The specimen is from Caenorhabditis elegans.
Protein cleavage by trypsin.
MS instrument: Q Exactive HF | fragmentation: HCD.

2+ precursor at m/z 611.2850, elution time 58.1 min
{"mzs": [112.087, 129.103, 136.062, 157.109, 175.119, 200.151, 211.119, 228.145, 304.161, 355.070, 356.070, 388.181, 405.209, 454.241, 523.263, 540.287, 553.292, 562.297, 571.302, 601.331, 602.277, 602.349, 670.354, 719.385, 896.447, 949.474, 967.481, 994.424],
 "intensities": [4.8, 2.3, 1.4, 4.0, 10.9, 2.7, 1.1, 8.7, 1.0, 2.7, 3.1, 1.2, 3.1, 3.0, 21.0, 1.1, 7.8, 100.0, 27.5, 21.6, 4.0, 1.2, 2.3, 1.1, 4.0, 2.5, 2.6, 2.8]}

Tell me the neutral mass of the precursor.
In daltons, 1220.555, from (m/z − 1.00728) × 2.

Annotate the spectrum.
175.119: y1 | 304.161: y2 | 405.209: y3 | 601.331: y5 | 994.424: y8 | 228.145: b2 | 454.241: b4 | 157.109: y1-H2O | 388.181: y3-NH3 | 670.354: y6-H3PO4 | 896.447: y8-H3PO4 | 967.481: y9-H3PO4 | 211.119: b2-NH3 | 523.263: b5-H3PO4 | 719.385: b7-H3PO4 | 949.474: b9-H3PO4 | 200.151: a2 | 562.297: precursor-H3PO4++ | 602.277: precursor-H2O++ | 112.087: imm(R-NH3)

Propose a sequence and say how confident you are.
1. RAPES[Phospho]PVTER - 99%

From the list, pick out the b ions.
b2 and b4.

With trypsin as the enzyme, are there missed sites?
Number missed: 1, directly after R1.

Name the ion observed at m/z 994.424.
The peak at m/z 994.424 is y8: the last 8 residues (PESPVTER), charge 1+.